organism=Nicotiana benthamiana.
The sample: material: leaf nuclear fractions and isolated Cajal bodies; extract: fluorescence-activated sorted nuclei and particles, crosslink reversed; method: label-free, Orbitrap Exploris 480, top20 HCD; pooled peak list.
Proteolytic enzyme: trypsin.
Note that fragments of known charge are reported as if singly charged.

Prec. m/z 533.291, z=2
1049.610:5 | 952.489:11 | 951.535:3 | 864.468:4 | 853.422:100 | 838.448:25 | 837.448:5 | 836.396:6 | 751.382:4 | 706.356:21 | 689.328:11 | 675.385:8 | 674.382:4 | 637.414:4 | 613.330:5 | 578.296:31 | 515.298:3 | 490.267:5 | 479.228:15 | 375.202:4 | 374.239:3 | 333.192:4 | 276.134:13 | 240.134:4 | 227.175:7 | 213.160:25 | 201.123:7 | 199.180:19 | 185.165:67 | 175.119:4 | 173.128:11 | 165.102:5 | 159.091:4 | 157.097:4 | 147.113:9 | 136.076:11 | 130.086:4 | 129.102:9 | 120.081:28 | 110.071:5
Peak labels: 120.08 immonium F, 129.10 y1-H2O, 130.09 y1-NH3, 147.11 y1, 185.17 a2, 201.12 y2-NH3, 213.16 b2, 276.13 internal FQ, 375.20 internal VFQ, 479.23 y4, 578.30 y5, 689.33 y6-NH3, 706.36 y6, 836.40 y7-NH3, 853.42 y7, 952.49 y8
Rank 1: LVFQVC(cam)TAK (confident)
Modifications: carbamidomethylation on C6 | Elemental formula: C48H80N12O13S | Calculated mass: 1064.5689 Da | Intensity explained: 70% | Bonds covered: 6 of 8 | Measured neutral mass: 1064.567 Da | Stretches of unproven order: C6-A8